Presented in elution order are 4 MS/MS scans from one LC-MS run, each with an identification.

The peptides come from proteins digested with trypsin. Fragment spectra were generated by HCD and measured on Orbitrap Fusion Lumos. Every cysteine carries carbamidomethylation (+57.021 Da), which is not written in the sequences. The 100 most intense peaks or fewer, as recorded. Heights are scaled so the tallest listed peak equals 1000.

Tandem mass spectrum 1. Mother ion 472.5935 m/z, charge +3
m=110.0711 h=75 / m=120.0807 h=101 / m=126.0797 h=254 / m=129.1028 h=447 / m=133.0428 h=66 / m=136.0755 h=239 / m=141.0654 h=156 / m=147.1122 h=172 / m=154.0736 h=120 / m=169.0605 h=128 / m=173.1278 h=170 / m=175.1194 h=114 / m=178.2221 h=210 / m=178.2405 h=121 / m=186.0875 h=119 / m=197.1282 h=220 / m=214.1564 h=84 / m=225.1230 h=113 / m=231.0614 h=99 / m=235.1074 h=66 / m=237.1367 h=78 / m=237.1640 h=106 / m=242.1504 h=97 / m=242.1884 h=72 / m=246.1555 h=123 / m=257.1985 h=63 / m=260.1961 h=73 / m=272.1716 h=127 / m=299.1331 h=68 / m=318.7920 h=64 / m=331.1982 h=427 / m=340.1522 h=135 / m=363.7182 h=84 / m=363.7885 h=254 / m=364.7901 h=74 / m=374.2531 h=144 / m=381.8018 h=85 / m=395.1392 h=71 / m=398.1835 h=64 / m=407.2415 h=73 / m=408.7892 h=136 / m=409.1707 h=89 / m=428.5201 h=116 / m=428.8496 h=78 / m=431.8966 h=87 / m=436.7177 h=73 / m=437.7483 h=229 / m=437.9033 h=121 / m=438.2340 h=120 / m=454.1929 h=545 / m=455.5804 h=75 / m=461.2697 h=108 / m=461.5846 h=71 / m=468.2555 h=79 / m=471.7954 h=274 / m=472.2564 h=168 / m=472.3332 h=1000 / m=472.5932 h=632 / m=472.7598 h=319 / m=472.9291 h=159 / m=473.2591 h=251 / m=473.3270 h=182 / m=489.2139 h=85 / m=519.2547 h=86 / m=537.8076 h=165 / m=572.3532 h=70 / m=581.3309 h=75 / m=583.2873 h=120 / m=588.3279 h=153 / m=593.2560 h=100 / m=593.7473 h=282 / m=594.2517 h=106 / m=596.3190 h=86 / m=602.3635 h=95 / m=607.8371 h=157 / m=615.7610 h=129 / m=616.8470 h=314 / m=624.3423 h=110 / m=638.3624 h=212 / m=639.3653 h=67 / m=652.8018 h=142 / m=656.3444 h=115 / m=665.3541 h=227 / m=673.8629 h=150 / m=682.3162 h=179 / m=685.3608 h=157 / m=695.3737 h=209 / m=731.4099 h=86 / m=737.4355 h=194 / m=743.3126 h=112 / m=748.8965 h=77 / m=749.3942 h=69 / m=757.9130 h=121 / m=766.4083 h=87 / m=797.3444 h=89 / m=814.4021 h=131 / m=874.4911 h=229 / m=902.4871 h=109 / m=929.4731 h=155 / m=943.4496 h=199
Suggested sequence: NLRETAEEVKAR
Probability correct: 0.90
Precursor mass error: +4.1 ppm; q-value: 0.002
Assignments:
  175.1194 y1 +R
  246.1555 y2 +A
  374.2531 y3 +K
  237.1640 y4 2+ +V
  602.3635 y5 +E
  731.4099 y6 +E
  685.3608 b6
  814.4021 b7 +E
  943.4496 b8 +E
  596.3190 b5-H2O
  472.5932 prec 3+
  472.9291 prec 3+ 13C
  473.2591 prec 3+ 13C2
Likely co-fragmented peptide: ICSQYAAYGKEK/3 at m/z 473.23, with y1 147.1122, y4 461.2697, b4 489.2139, y6 695.3737, y7 766.4083, y8 929.4731

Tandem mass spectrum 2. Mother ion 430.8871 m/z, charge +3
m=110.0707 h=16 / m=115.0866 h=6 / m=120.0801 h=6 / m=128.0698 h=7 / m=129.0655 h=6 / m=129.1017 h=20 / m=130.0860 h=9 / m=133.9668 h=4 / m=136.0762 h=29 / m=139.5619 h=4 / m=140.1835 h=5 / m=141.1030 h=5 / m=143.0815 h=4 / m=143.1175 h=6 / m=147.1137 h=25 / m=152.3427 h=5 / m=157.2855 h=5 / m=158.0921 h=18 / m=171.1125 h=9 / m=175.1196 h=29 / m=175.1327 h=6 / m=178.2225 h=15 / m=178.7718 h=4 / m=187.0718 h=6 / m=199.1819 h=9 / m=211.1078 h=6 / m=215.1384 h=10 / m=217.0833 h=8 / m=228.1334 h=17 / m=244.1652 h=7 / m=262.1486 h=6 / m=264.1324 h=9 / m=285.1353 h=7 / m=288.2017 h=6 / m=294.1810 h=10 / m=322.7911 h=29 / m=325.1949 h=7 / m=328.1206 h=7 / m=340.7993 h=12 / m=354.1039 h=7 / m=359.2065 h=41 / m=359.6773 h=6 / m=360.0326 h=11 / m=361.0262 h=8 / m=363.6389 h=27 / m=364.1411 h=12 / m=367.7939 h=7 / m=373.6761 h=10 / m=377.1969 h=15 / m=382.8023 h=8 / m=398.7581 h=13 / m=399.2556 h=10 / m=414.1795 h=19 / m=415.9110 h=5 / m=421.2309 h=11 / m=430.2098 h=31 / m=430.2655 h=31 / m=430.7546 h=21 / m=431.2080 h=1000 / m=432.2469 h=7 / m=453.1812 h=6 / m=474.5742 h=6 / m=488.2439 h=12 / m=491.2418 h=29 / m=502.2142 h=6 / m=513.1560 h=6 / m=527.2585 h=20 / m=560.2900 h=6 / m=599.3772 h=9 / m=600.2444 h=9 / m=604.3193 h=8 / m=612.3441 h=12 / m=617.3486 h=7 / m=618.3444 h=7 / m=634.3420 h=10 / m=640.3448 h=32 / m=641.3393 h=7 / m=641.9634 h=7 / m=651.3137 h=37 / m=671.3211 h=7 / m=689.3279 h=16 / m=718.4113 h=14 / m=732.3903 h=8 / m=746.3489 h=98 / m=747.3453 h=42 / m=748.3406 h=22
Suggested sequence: SRGEPLYEPSR
Probability correct: 0.99
Precursor mass error: +2.4 ppm; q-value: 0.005
Assignments:
  175.1196 y1 +R
  262.1486 y2 +S
  359.2065 y3 +P
  488.2439 y4 +E
  651.3137 y5 +Y
  527.2585 b5
  264.1324 b5 2+
  640.3448 b6 +L
  158.0921 y1-NH3
  612.3441 a6
  136.0762 imm(Y)

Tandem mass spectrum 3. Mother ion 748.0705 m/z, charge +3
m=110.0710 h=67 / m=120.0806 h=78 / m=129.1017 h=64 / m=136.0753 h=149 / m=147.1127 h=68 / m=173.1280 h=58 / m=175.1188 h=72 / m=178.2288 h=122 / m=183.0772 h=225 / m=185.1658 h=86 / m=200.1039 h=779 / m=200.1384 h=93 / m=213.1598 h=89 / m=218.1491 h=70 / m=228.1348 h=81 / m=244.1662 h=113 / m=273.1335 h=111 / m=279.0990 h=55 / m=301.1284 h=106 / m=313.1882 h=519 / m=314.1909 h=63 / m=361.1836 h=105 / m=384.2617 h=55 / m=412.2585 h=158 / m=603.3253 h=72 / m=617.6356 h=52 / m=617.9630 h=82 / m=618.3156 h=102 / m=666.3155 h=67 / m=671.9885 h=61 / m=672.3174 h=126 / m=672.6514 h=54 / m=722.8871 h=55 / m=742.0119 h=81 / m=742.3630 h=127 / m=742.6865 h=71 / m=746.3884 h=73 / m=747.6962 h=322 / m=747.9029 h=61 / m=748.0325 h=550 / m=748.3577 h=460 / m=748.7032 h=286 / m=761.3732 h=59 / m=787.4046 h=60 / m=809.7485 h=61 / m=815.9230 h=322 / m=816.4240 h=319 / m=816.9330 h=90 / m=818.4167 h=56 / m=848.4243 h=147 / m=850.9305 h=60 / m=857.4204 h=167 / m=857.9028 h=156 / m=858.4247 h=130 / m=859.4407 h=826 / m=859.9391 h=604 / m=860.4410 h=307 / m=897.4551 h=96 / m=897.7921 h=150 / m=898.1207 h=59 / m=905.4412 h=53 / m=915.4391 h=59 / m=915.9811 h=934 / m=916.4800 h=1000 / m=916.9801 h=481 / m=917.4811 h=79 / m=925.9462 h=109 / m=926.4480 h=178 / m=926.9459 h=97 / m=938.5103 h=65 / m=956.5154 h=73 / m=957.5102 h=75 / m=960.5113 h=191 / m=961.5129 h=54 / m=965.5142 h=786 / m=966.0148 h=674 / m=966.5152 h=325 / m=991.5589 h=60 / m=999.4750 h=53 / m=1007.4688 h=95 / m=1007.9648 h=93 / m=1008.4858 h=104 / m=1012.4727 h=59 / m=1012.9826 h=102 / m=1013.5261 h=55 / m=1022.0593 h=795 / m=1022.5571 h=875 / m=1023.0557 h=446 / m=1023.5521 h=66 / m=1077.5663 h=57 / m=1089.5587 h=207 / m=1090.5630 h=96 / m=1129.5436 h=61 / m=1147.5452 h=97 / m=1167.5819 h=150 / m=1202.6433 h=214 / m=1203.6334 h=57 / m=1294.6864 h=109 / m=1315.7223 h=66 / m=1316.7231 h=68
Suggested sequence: AQLVLSGEELLETLQEKGER
Probability correct: 0.99
Precursor mass error: +2.0 ppm; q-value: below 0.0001
Assignments:
  175.1188 y1 +R
  361.1836 y3 +GE
  618.3156 y5 +EK
  746.3884 y6 +Q
  960.5113 y8 +TL
  1089.5587 y9 +E
  1202.6433 y10 +L
  1315.7223 y11 +L
  722.8871 y12 2+ +E
  787.4046 y13 2+ +E
  815.9230 y14 2+ +G
  859.4407 y15 2+ +S
  915.9811 y16 2+ +L
  965.5142 y17 2+ +V
  1022.0593 y18 2+ +L
  200.1039 b2 +AQ
  313.1882 b3 +L
  412.2585 b4 +V
  850.9305 y15-NH3 2+
  956.5154 y17-H2O 2+
  1013.5261 y18-NH3 2+
  1077.5663 y19-NH3 2+
  183.0772 b2-NH3
  384.2617 a4
  185.1658 int LV-CO
  213.1598 int LV
  314.1909 b3 13C
  816.4240 y14 2+ 13C
  816.9330 y14 2+ 13C2
  859.9391 y15 2+ 13C
  860.4410 y15 2+ 13C2
  916.4800 y16 2+ 13C
  916.9801 y16 2+ 13C2
  917.4811 y16 2+ 13C3
  961.5129 y8 13C
  966.0148 y17 2+ 13C
  966.5152 y17 2+ 13C2
  1022.5571 y18 2+ 13C
  1023.0557 y18 2+ 13C2
  1023.5521 y18 2+ 13C3
  1090.5630 y9 13C
  1316.7231 y11 13C

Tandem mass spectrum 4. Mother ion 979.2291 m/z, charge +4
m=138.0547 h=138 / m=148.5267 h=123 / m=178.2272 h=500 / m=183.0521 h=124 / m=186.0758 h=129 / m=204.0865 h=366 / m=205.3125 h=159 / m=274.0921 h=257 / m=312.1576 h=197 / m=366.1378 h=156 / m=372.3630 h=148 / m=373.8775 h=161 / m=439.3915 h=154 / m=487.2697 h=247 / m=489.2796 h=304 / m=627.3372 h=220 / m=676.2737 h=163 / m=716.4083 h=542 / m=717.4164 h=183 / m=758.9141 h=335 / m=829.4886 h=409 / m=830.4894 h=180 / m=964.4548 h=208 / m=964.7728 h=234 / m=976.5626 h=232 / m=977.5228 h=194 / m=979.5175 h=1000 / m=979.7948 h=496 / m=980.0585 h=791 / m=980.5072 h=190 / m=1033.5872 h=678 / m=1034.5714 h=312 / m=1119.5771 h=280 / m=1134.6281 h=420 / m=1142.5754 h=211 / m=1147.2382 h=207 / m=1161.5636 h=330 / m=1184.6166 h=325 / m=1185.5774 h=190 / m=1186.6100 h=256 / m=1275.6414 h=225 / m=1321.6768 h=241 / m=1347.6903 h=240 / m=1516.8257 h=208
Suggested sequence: ESPLSLYNEELVSMNVQGDYEPVDATGFININSLR
Probability correct: 0.90
Precursor mass error: +3.7 ppm; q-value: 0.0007
Assignments:
  489.2796 y4
  716.4083 y6 +NI
  829.4886 y7 +I
  976.5626 y8 +F
  1033.5872 y9 +G
  1134.6281 y10 +T
  1516.8257 y14
  758.9141 y14 2+
  1161.5636 y21 2+
  627.3372 b6
  312.1576 int PVD
  717.4164 y6 13C
  830.4894 y7 13C